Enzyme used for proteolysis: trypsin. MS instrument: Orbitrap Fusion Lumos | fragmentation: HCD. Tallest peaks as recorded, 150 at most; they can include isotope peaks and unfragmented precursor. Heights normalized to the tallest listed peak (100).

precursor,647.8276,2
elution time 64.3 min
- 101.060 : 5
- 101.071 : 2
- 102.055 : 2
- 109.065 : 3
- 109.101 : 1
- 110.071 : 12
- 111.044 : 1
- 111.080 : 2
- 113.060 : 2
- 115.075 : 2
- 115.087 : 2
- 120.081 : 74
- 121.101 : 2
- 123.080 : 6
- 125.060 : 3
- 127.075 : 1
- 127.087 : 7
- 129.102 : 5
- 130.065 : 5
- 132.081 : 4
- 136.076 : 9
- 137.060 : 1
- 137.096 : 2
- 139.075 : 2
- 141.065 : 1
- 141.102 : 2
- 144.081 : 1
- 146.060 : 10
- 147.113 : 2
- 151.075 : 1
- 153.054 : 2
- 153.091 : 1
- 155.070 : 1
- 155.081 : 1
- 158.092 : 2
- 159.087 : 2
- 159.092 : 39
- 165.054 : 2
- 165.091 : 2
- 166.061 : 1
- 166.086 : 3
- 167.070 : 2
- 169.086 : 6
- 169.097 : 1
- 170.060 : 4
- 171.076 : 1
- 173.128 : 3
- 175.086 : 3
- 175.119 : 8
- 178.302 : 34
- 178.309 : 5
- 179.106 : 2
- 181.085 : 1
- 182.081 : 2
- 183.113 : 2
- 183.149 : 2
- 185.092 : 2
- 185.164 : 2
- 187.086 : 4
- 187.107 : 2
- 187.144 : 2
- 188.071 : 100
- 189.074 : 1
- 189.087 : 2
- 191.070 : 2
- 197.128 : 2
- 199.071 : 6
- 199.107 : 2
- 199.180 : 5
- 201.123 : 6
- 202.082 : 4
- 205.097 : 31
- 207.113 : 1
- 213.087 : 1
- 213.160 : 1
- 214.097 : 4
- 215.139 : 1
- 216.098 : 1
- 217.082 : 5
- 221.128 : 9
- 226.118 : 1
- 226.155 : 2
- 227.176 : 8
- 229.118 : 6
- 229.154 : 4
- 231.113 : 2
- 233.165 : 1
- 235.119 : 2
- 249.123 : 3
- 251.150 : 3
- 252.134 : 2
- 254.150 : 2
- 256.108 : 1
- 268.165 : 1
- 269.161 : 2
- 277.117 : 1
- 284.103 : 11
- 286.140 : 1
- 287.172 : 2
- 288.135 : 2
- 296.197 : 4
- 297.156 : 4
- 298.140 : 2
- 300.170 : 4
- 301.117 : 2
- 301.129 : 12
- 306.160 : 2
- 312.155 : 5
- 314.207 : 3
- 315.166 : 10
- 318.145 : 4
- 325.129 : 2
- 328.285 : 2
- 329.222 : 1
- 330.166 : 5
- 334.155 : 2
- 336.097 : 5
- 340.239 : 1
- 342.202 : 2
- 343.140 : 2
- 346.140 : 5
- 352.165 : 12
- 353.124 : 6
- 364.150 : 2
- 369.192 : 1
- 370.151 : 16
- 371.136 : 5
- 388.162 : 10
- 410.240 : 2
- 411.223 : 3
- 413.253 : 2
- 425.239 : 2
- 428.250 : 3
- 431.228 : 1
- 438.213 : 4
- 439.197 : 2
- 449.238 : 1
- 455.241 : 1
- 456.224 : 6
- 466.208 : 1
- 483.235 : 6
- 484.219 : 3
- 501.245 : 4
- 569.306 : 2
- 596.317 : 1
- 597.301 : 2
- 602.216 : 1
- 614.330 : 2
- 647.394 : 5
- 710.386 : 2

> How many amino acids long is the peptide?
Residues: 10.

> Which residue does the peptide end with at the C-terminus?
W, that is, tryptophan.

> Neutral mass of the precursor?
The calculation (m/z − 1.00728) × 2 returns 1293.641 Da.

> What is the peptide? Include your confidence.
WNSILLDTFW
Match confidence: firm, 99%

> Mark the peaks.
imm. F = 120.081, imm. W = 159.092, y1-H2O = 187.086, y1 = 205.097, b2-NH3 = 284.103, SIL-H2O internal = 296.197, NSI-H2O internal = 297.156, b2 = 301.129, LDT-H2O internal = 312.155, SIL internal = 314.207, NSI internal = 315.166, LDT internal = 330.166, y2-H2O = 334.155, LLD internal = 342.202, DTF-H2O internal = 346.140, y2 = 352.165, DTF internal = 364.150, b3-H2O = 370.151, b3-NH3 = 371.136, b3 = 388.162, NSIL internal = 428.250, b4-H2O = 483.235, b4-NH3 = 484.219, b4 = 501.245, b5-H2O = 596.317, b5-NH3 = 597.301, b5 = 614.330, b6-NH3 = 710.386

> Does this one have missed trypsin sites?
It has none.

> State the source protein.
Tyrosinase copper-binding domain-containing protein (O3P69_004988, A0AAW0UDF1), residues 510 to 519 (shared; other genes: 1).